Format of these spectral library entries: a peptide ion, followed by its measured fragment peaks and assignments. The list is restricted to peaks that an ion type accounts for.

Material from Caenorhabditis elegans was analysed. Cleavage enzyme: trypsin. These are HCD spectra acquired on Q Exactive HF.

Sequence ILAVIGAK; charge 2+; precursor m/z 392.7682
72.081 139 immonium V
84.081 22 immonium K-NH3
86.096 999 immonium L/I
129.102 51 y1-H2O
143.118 59 int(AV-CO)
147.113 50 y1
171.113 57 int(AV)
199.180 299 a2
218.150 26 y2
227.175 87 b2
275.171 102 y3
284.197 14 int(LAV)
341.217 17 int(AVIG)
388.255 88 y4
487.320 22 y5
558.363 181 y6
671.443 87 y7
P(correct): 0.99